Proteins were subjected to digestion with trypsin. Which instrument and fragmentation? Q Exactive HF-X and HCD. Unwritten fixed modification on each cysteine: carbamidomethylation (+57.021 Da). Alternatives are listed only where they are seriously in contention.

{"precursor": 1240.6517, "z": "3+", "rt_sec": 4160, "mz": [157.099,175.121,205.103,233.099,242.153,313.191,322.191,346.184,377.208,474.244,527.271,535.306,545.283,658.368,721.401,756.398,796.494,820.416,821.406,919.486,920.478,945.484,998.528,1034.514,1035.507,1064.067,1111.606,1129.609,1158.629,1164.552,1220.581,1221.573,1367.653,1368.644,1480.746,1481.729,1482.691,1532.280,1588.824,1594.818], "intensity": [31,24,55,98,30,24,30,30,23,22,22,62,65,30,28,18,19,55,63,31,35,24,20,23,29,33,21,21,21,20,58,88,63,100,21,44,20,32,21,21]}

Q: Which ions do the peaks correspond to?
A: int(VG) 157.099, y1 175.121, a2 205.103, b2 233.099, int(IQ) 242.153, int(IQA) 313.191, y2 322.191, b3 346.184, b4 474.244, b5-18 527.271, y5 535.306, b5 545.283, b6 658.368, y8 820.416, y9 919.486, b9 945.484, y10 1034.514, b20^2 1064.067, b21-18^2 1111.606, b11 1129.609, y12 1220.581, y13 1367.653, y13 13C 1368.644, y14 1480.746

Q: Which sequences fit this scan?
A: TMIQAITDALALELGKDENVLIFGEDVGNNGGVFR 99%

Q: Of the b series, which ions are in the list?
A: b2, b3, b4, b5, b6, b9, b11 and b20.

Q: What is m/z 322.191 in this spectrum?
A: The m/z 322.191 peak is y2, meaning the last 2 residues (FR), charge 1+.

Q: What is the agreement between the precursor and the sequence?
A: That is an error of +12.3 ppm, since the calculated m/z is 1240.6365.